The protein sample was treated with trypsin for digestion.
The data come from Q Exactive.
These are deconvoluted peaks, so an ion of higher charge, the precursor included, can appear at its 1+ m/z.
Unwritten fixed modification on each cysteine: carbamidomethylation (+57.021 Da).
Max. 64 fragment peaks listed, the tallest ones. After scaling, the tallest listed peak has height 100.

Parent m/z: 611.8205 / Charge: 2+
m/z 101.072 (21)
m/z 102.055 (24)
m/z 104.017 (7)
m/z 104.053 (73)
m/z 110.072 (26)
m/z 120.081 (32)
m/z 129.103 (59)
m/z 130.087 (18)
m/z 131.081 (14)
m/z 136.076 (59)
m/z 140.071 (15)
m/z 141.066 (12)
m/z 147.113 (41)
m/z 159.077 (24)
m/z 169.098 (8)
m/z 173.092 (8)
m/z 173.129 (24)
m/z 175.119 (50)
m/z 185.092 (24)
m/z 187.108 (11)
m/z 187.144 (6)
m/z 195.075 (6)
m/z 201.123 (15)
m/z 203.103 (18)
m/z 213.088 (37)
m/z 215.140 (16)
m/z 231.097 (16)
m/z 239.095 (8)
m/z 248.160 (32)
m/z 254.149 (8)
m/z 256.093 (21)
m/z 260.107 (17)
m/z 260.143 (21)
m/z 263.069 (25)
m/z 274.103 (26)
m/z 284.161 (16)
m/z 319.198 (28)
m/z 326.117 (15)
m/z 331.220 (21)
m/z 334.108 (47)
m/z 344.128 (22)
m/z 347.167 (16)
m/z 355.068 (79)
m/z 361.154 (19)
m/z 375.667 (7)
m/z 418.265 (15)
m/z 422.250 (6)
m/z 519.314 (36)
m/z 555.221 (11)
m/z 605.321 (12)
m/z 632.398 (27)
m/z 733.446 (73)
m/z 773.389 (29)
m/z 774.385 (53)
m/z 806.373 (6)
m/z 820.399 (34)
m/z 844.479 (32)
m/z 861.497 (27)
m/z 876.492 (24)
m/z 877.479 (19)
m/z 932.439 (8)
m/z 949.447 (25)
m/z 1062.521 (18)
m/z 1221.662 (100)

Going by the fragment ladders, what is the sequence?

Taking the precursor at m/z 611.8205 with its charge of 2+, we get a neutral mass of 1221.626 Da.

Beginning at water plus a proton (19.018), read the y ions from the C-terminus:
y1 147.113: +128.095 = K
y2 248.160: +101.047 = T
y3 319.198: +71.038 = A
y4 418.265: +99.067 = V
y5 519.314: +101.049 = T
y6 632.398: +113.084 = L/I
y7 733.446: +101.048 = T
y8 861.497: +128.051 = Q
The last y ion falls 361.14 short of MH+, which corresponds to residues left unassigned

What the steps support is <361.14>QTLTVATK; they leave the rest open. L = Leu or Ile.

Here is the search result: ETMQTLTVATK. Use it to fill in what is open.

361.14: ETM, 361.131 by calculation
Calculated mass 1221.627 Da; observed 1221.626 Da.

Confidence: very high
Labelled peaks:
m/z 101.07: immonium Q
m/z 102.06: a1
m/z 104.05: immonium M
m/z 129.10: y1-H2O
m/z 130.09: y1-NH3
m/z 147.11: y1
m/z 203.10: a2
m/z 213.09: b2-H2O
m/z 231.10: b2
m/z 248.16: y2
m/z 319.20: y3
m/z 344.13: b3-H2O
m/z 361.15: internal TMQ
m/z 418.27: y4
m/z 422.25: y8-H2O 2+
m/z 519.31: y5
m/z 632.40: y6
m/z 733.45: y7
m/z 844.48: y8-NH3
m/z 861.50: y8